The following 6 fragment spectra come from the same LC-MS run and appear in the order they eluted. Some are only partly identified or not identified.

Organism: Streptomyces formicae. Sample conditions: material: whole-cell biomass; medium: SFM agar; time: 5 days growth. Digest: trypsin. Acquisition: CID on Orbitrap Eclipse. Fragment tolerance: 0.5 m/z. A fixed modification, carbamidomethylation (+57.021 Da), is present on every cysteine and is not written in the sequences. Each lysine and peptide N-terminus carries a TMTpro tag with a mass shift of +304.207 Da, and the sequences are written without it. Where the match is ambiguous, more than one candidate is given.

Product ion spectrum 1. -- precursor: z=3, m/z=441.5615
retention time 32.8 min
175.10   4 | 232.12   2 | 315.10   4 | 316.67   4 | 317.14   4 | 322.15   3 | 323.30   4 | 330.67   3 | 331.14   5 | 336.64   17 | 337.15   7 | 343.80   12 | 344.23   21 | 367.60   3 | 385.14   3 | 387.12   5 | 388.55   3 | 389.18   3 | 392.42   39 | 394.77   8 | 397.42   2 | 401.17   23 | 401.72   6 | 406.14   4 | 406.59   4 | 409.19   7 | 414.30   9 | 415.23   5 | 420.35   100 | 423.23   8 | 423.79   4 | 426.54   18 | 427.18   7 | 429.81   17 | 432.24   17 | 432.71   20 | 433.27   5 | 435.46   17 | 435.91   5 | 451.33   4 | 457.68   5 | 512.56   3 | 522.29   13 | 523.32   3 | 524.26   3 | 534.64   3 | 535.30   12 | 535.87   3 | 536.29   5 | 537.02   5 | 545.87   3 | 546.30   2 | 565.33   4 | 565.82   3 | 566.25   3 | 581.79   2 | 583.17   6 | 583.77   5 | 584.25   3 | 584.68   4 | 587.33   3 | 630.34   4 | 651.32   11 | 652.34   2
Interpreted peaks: no ion series assigned
Match: no confident match

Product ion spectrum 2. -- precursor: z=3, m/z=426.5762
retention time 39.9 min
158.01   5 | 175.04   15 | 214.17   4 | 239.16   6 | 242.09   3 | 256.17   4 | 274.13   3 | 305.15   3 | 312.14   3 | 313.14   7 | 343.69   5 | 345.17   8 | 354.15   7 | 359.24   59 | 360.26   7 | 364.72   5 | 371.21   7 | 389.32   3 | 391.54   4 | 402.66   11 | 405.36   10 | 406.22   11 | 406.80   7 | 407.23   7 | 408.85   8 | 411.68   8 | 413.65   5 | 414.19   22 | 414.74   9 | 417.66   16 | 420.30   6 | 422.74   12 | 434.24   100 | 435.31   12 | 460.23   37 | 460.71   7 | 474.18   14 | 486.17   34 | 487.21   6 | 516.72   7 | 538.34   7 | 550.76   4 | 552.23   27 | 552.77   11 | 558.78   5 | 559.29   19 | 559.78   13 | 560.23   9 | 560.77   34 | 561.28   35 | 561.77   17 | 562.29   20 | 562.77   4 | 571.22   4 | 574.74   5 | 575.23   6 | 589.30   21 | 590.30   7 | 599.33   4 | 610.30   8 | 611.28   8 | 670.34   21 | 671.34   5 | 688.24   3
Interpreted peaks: y1 (175.04), y3 (359.24), y4 (474.18), y5 (589.30), y7^2+ (422.74), b1 (434.24), b4^2+ (402.66), b5^2+ (460.23), b6^2+ (516.72), b7^2+ (552.23), a1 (406.22), y3 isotope (360.26), b1 isotope (435.31), y5 isotope (590.30)
Match: EVRDDLAR (highly likely)
Modifications: only the fixed ones
Error: +0.6 ppm

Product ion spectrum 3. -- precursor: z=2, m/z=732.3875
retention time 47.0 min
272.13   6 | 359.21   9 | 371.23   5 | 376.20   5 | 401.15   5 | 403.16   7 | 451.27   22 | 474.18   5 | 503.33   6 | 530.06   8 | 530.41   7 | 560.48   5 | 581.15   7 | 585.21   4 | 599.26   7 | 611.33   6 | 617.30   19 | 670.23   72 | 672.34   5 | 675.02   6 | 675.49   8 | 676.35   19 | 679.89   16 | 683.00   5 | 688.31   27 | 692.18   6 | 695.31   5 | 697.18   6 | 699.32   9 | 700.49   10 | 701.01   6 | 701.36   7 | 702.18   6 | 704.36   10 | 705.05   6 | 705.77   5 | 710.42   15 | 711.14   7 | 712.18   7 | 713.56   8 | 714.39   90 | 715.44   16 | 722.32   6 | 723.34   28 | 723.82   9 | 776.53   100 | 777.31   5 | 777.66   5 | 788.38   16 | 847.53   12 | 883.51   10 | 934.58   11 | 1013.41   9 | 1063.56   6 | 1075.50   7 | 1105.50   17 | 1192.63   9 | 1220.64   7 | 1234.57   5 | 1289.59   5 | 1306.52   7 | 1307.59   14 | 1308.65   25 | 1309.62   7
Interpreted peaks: no ion series assigned
Match: none found

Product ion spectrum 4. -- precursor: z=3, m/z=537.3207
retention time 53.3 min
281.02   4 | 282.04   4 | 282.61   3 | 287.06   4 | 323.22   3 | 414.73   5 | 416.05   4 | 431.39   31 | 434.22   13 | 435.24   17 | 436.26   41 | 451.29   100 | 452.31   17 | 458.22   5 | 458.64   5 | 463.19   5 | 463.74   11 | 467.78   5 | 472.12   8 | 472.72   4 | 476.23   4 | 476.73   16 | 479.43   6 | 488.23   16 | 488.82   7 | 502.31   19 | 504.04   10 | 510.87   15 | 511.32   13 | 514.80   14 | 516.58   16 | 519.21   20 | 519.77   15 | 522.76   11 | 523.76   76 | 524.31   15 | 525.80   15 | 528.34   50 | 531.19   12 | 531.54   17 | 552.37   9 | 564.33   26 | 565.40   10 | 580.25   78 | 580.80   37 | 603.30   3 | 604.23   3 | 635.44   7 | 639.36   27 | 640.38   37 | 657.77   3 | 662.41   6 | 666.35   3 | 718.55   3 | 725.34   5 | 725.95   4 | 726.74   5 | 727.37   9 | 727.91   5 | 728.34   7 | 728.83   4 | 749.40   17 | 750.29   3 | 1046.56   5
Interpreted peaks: no ion series assigned
Match: unassigned

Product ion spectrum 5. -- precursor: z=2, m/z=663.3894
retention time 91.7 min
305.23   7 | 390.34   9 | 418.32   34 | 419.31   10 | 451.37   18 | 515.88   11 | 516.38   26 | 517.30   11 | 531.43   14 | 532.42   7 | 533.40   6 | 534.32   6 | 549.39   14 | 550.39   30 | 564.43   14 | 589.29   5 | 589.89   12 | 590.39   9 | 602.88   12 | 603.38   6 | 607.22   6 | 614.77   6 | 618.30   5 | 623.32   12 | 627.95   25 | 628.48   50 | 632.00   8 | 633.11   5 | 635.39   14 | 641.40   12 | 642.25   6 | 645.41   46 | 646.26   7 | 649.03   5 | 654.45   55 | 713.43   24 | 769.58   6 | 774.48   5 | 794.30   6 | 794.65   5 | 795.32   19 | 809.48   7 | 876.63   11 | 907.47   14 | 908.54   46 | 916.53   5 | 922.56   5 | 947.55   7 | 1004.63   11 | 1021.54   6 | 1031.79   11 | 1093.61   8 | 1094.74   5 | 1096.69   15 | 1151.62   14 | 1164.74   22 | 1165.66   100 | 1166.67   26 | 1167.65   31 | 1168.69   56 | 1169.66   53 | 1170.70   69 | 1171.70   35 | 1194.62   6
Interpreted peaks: no ion series assigned
Match: no reliable match

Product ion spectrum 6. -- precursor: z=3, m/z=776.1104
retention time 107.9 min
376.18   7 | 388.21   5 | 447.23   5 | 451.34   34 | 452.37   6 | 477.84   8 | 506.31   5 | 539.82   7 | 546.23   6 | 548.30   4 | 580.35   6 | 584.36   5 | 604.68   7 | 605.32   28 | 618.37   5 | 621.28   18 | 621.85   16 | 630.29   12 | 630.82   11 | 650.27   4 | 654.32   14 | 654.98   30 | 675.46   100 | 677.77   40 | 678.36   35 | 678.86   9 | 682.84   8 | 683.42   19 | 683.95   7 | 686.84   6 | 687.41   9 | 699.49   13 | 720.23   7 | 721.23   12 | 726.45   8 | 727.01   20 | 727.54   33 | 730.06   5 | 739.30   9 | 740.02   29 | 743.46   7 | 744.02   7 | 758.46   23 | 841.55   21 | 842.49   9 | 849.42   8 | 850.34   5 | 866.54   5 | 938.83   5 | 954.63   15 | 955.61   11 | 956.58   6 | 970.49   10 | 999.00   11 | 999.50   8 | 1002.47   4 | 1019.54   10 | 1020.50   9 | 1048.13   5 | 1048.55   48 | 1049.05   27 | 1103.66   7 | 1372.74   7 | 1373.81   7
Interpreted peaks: no ion series assigned
Match: not identified